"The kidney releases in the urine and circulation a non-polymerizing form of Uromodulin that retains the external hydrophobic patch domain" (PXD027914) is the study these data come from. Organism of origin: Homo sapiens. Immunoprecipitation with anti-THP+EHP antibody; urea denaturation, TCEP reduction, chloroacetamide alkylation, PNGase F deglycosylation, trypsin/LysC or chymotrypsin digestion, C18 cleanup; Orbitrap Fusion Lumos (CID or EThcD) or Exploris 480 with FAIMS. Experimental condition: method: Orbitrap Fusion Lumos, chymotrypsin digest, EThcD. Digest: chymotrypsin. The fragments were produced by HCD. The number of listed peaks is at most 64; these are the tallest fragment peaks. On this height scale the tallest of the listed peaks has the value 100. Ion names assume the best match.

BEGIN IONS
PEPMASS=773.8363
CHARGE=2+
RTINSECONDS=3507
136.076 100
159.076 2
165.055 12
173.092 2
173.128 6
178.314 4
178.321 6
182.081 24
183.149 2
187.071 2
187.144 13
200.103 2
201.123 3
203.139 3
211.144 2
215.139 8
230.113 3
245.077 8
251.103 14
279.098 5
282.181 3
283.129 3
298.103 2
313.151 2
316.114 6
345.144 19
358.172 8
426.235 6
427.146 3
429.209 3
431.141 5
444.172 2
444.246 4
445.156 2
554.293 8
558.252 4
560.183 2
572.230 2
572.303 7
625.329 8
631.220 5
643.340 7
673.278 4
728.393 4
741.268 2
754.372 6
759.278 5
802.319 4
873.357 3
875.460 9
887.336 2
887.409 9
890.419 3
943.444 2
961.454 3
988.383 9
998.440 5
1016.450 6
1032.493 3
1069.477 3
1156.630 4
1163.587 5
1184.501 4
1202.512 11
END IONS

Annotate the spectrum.
136.076: Imm-Y, 159.076: TG internal, 182.081: y1, 187.071: AD internal, 187.144: a2, 200.103: AQ internal, 215.139: b2, 230.113: TGA internal, 245.077: ED internal, 251.103: DY-CO internal, 279.098: DY internal, 298.103: AED-H2O internal, 316.114: AED internal, 345.144: y2, 358.172: TGAQ internal, 426.235: b5-H2O, 431.141: DEAD internal, 444.172: QAED internal, 444.246: b5, 445.156: AEDE internal, 554.293: b6-H2O, 572.303: b6, 625.329: b7-H2O, 643.340: b7, 754.372: b8-H2O, 887.409: b9, 998.440: b10-H2O, 1016.450: b10, 1069.477: b11-H2O, 1184.501: b12-H2O, 1202.512: b12

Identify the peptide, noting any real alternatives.
TITGAQAEDEADYY, very likely, 90%

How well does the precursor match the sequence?
Calculated m/z 773.8308 implies an error of +7.1 ppm.

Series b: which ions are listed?
b2, b5, b6, b7, b9, b10 and b12.

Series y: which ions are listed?
y1 and y2.

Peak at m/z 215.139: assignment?
The signal at m/z 215.139 is annotated b2: the first 2 residues (TI), charge 1+.